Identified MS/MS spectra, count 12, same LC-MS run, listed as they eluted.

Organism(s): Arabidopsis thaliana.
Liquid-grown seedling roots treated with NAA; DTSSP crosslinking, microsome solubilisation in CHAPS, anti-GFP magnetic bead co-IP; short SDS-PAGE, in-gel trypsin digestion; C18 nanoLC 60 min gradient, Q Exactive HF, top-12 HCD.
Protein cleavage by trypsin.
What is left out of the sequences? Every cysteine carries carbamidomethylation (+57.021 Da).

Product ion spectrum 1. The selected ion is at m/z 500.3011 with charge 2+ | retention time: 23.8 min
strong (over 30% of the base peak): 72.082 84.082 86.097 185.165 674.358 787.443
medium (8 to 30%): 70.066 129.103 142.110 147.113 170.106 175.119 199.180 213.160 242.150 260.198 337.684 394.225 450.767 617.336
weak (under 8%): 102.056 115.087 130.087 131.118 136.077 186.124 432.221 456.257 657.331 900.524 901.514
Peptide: VLLGGKQER
P(correct): 99%
Competing matches: none in contention
Fragment matches: 86.097 is L/I immonium, 787.443 is y_7, 674.358 is y_6, 185.165 is a_2, 72.082 is V immonium, 84.082 is K-NH3 immonium, 213.160 is b_2, 394.225 is y_7++, 175.119 is y_1, 337.684 is y_6++, 617.336 is y_5, 450.767 is y_8++, 900.524 is y_8, 657.331 is y_6-NH3, 432.221 is y_3, 186.124 is internal-GK, 102.056 is E immonium

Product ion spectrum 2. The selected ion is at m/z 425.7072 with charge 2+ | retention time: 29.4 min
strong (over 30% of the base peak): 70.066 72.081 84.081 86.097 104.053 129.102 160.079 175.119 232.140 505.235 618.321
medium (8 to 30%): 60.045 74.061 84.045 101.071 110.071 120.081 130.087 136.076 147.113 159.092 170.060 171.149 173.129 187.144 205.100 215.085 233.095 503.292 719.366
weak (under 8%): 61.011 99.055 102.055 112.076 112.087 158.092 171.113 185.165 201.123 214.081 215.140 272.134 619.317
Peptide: MTLGTDGR
P(correct): 99%
Competing matches: none in contention
Fragment matches: 86.097 is L/I immonium, 232.140 is y_2, 505.235 is y_5, 104.053 is M immonium, 618.321 is y_6, 175.119 is y_1, 205.100 is a_2, 187.144 is internal-TL-CO, 215.085 is b_2-H2O, 74.061 is T immonium, 233.095 is b_2, 719.366 is y_7, 158.092 is y_1-NH3, 112.087 is R-NH3 immonium, 171.113 is internal-LG, 215.140 is internal-TL

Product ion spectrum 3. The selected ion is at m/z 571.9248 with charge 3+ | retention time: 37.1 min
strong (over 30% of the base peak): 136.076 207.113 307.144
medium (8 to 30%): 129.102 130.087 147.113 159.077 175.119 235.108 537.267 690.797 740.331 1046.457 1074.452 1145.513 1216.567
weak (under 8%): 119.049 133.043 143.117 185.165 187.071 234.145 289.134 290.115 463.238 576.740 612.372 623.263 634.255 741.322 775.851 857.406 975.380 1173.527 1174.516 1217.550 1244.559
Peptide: YAVIDRDEECGVCK
P(correct): 99%
Competing matches: none in contention
Fragment matches: 136.076 is Y immonium, 207.113 is a_2, 307.144 is y_2, 235.108 is b_2, 129.102 is y_1-H2O, 147.113 is y_1, 740.331 is y_12++, 130.087 is y_1-NH3, 690.797 is y_11++, 133.043 is C(cam) immonium, 775.851 is y_13++, 289.134 is y_2-H2O, 290.115 is y_2-NH3, 576.740 is y_9++, 634.255 is y_10++, 463.238 is y_4, 623.263 is y_5

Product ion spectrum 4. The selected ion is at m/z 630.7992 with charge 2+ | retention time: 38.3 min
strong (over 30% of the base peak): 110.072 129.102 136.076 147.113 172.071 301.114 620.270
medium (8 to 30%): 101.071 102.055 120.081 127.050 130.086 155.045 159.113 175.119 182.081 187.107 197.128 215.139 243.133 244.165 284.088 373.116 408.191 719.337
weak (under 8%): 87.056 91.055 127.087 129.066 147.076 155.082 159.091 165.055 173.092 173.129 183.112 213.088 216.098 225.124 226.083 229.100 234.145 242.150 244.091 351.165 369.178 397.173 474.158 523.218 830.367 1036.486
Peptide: GNELQVPDCTK
P(correct): 99%
Competing matches: none in contention
Fragment matches: 129.102 is y_1-H2O, 620.270 is y_5, 172.071 is b_2, 147.113 is y_1, 301.114 is b_3, 130.086 is y_1-NH3, 102.055 is E immonium, 284.088 is b_3-NH3, 408.191 is y_3, 719.337 is y_6, 155.045 is b_2-NH3, 373.116 is internal-PDC, 101.071 is Q immonium, 830.367 is y_7-NH3, 351.165 is y_6-H2O++, 523.218 is y_4, 397.173 is b_4-NH3, 87.056 is N immonium

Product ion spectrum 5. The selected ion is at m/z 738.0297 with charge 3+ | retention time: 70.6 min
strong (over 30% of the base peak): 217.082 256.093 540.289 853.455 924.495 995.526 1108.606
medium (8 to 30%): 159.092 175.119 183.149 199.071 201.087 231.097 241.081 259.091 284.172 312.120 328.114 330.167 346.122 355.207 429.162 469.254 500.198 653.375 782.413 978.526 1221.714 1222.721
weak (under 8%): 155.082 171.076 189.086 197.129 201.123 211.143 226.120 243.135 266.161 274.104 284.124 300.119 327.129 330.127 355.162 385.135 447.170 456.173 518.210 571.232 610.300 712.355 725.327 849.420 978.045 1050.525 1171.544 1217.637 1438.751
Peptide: GSEEAATESEIIAAAELANAHK
P(correct): 99%
Competing matches: none in contention
Fragment matches: 995.526 is y_10, 924.495 is y_9, 1108.606 is y_11, 853.455 is y_8, 540.289 is y_5, 217.082 is internal-SE, 256.093 is b_3-H2O, 782.413 is y_7, 284.172 is y_2, 653.375 is y_6, 199.071 is internal-SE-H2O, 469.254 is y_4, 259.091 is internal-EE, 328.114 is internal-SEE-H2O, 231.097 is internal-TE, 241.081 is internal-EE-H2O, 346.122 is internal-SEE, 1222.721 is y_12 isotope, 1221.714 is y_12, 330.167 is internal-SEI, 201.087 is internal-EA, 312.120 is internal-EEA-H2O, 355.207 is y_3, 447.170 is internal-TESE, 266.161 is y_2-H2O, 274.104 is b_3, 385.135 is b_4-H2O, 243.135 is internal-EI, 189.086 is internal-SE-CO, 330.127 is internal-EEA, 456.173 is b_5-H2O

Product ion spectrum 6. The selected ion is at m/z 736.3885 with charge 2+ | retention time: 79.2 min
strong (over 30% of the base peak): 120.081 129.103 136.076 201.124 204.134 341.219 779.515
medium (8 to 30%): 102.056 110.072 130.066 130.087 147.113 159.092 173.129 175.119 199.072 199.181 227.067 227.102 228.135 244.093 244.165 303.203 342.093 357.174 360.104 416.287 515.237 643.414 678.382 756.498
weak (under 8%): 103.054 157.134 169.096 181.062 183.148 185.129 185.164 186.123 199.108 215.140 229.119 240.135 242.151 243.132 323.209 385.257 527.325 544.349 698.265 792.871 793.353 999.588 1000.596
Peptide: EDDLNEIVQLVGK
P(correct): 99%
Competing matches: none in contention
Fragment matches: 129.103 is y_1-H2O, 341.219 is internal-IVQ, 204.134 is y_2, 342.093 is b_3-H2O, 303.203 is y_3, 147.113 is y_1, 227.067 is b_2-H2O, 130.087 is y_1-NH3, 360.104 is b_3, 643.414 is y_6, 416.287 is y_4, 102.056 is a_1, 756.498 is y_7, 544.349 is y_5, 186.123 is y_2-H2O, 527.325 is y_5-NH3, 698.265 is b_6-H2O, 999.588 is y_9

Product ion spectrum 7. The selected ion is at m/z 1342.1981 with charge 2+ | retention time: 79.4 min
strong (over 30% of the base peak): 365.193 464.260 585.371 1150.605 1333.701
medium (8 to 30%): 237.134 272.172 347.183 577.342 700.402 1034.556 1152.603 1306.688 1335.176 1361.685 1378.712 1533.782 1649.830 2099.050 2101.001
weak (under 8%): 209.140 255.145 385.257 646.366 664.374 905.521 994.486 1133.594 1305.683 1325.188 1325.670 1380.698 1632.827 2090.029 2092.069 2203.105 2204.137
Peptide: NLHVLSQLEGVDLDMYRDTVLPR
P(correct): 99%
Competing matches: none in contention
Fragment matches: 365.193 is b_3, 585.371 is y_5, 464.260 is b_4, 1333.701 is precursor-NH3++, 1150.605 is y_9, 1378.712 is y_11, 577.342 is b_5, 347.183 is b_3-H2O, 272.172 is y_2, 1361.685 is y_11-NH3, 1533.782 is b_14, 2099.050 is b_18, 700.402 is y_6, 1034.556 is b_9, 237.134 is internal-HV, 1649.830 is y_14, 2090.029 is y_18-NH3, 905.521 is b_8, 1133.594 is y_9-NH3, 1305.683 is b_12, 255.145 is y_2-NH3, 1632.827 is y_14-NH3, 664.374 is b_6, 209.140 is internal-HV-CO, 2203.105 is y_19-NH3, 385.257 is y_3, 646.366 is b_6-H2O

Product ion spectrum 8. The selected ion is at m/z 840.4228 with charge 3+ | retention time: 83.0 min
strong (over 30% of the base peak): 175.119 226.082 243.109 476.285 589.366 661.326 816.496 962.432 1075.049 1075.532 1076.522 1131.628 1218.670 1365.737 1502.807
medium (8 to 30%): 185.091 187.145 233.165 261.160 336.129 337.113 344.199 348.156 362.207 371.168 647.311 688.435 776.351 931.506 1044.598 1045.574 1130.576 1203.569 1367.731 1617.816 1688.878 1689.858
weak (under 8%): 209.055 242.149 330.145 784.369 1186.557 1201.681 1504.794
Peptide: NQQPSYIADHFSSLDQVITSLR
P(correct): 99%
Competing matches: none in contention
Fragment matches: 1218.670 is y_11, 243.109 is b_2, 1365.737 is y_12, 816.496 is y_7, 226.082 is b_2-NH3, 1075.049 is y_19++, 1131.628 is y_10, 175.119 is y_1, 1502.807 is y_13, 589.366 is y_5, 476.285 is y_4, 1688.878 is y_15, 931.506 is y_8, 371.168 is b_3, 348.156 is internal-PSY, 1617.816 is y_14, 1130.576 is y_20-NH3++, 1044.598 is y_9, 688.435 is y_6, 185.091 is internal-PS, 330.145 is internal-PSY-H2O
Further peaks fit a co-eluting peptide: IFTLQIWDTAGQER [z=2] - 261.160 is b_2, 362.207 is b_3, 661.326 is y_6, 776.351 is y_7, 962.432 is y_8, 1203.569 is y_10

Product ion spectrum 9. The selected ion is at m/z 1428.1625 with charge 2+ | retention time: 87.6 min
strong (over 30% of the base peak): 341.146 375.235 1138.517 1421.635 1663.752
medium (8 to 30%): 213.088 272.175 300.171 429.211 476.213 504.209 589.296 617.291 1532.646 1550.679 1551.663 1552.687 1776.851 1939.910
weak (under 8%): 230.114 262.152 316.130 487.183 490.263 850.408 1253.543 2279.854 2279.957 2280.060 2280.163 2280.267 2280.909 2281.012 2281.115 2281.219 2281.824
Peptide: LWEFPDQYIIEPADGSGSSCLDISR
P(correct): 99%
Competing matches: none in contention
Fragment matches: 1421.635 is y_14, 1138.517 is y_11, 341.146 is internal-PDQ, 1663.752 is y_16, 375.235 is y_3, 504.209 is internal-PDQY, 1550.679 is y_15, 300.171 is b_2, 1776.851 is y_17, 429.211 is b_3, 617.291 is internal-PDQYI, 272.175 is a_2, 213.088 is internal-PD, 1939.910 is y_18, 1253.543 is y_12, 262.152 is y_2, 2280.060 is y_21, 490.263 is y_4, 850.408 is y_7, 316.130 is internal-WE

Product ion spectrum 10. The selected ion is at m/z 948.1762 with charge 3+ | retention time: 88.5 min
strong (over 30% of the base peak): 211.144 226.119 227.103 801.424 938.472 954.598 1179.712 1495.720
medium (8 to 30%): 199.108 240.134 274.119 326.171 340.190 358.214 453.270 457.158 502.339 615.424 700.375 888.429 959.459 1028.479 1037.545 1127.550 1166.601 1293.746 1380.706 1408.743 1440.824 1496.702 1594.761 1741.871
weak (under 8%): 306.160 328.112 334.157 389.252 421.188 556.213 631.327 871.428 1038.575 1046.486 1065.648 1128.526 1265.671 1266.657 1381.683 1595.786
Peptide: GSIPLFWSQEASVFNPQPEIILNKK
P(correct): 90%
Competing matches: none in contention
Fragment matches: 954.598 is y_8, 1179.712 is y_10, 801.424 is b_7, 340.190 is internal-PEI, 358.214 is internal-PLF, 453.270 is internal-PEII, 1293.746 is y_11, 1440.824 is y_12, 615.424 is y_5, 502.339 is y_4, 1127.550 is b_10-H2O, 240.134 is b_3-H2O, 389.252 is y_3, 421.188 is internal-FWS, 1128.526 is b_10-NH3, 1065.648 is y_9-NH3, 631.327 is internal-PLFWS
Further peaks fit a co-eluting peptide: DDPEVQFSWFVDDVEVHTAQTQPR [z=3] - 328.112 is b_3, 457.158 is b_4, 700.375 is y_6, 1037.545 is y_9, 1166.601 is y_10, 1495.720 is y_13

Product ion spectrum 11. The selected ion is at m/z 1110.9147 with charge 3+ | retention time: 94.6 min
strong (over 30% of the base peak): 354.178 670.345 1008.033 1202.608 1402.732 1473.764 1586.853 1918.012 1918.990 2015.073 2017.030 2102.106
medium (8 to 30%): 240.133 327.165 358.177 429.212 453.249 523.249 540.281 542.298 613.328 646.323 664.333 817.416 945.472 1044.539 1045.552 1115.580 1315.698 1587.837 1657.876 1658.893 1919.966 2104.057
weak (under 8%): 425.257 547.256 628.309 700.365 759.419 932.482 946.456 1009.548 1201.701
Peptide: ATATYGVLPAANVSPPYALASISAVQFGPFGHR
P(correct): 99%
Competing matches: none in contention
Fragment matches: 2015.073 is y_19, 1008.033 is y_19++, 1202.608 is y_11, 1402.732 is y_13, 1473.764 is y_14, 2102.106 is y_20, 354.178 is internal-PAAN, 1586.853 is y_15, 1918.012 is y_18, 670.345 is y_6, 945.472 is y_8, 613.328 is y_5, 817.416 is y_7, 542.298 is internal-PPYAL, 646.323 is b_7-H2O, 429.212 is internal-PPYA, 1044.539 is y_9, 1658.893 is y_16 isotope, 1115.580 is y_10, 1315.698 is y_12, 1657.876 is y_16, 453.249 is internal-PAANV, 664.333 is b_7, 327.165 is b_4-H2O, 358.177 is internal-PPY, 540.281 is internal-PAANVS, 240.133 is internal-PAA, 547.256 is b_6-H2O

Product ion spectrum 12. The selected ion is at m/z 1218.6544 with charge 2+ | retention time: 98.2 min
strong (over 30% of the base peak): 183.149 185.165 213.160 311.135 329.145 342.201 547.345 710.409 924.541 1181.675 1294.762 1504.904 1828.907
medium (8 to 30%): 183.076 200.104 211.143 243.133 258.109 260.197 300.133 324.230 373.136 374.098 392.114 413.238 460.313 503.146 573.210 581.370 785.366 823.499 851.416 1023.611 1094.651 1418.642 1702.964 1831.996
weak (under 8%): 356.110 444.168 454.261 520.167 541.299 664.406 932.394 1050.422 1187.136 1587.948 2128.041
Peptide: VIEAQEDM[Oxidation]PILSAVTLYSSLLK
P(correct): 99%
Competing matches: none in contention
Fragment matches: 1504.904 is y_14, 185.165 is a_2, 1181.675 is y_11, 213.160 is b_2, 710.409 is y_6, 924.541 is y_8, 1294.762 is y_12, 342.201 is b_3, 547.345 is y_5, 329.145 is internal-EAQ, 311.135 is internal-EAQ-H2O, 183.149 is internal-PI-CO, 1094.651 is y_10, 823.499 is y_7, 1023.611 is y_9, 211.143 is internal-PI, 200.104 is internal-AQ, 460.313 is y_4, 785.366 is b_7, 413.238 is b_4, 260.197 is y_2, 1702.964 is y_16-CH4SO, 1831.996 is y_17-CH4SO, 373.136 is internal-QED, 581.370 is internal-PILSAV, 258.109 is internal-QE, 243.133 is internal-IE, 324.230 is internal-PIL, 392.114 is internal-EDM[Oxidation], 541.299 is b_5, 932.394 is b_8, 520.167 is internal-QEDM[Oxidation]